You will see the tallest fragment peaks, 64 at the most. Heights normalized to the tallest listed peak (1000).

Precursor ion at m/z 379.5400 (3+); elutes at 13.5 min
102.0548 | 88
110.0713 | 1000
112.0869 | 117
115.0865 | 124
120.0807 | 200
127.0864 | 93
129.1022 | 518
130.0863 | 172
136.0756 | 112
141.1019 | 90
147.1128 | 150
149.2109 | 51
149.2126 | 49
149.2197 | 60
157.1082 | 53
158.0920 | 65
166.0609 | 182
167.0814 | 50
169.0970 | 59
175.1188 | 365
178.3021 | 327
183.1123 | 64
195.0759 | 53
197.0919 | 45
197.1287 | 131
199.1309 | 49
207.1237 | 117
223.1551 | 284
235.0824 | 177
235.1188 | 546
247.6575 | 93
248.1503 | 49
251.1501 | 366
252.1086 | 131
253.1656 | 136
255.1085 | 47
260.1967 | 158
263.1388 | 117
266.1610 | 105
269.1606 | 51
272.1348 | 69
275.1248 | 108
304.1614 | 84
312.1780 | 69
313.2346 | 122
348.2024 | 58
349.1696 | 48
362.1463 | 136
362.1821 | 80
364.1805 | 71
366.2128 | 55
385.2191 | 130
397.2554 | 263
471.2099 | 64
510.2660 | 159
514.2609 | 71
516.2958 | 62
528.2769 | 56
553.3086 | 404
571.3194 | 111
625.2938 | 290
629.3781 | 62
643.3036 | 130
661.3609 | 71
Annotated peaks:
147.1128 → y1
260.1967 → y2
397.2554 → y3
199.1309 → y3++
247.6575 → y4++
528.2769 → b4
643.3036 → b5
129.1022 → y1-H2O
130.0863 → y1-NH3
510.2660 → b4-H2O
625.2938 → b5-H2O
102.0548 → a1
348.2024 → internal PHL
385.2191 → internal IRD
514.2609 → internal EIRD
110.0713 → imm H
112.0869 → imm R-NH3
Candidate: EEIRDPHLK [0.98]
PTMs: none | Backbone bonds with an ion: 5 of 8 | Protein's organism: Scylla paramamosain | Cleavage: one end was not made by the enzyme | Stretches of unproven order: E1-R4

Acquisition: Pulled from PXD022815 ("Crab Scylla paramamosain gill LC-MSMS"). Origin (species): Scylla paramamosain. The proteins underwent trypsin digestion. Recorded with HCD fragmentation (instrument: Orbitrap Fusion Lumos).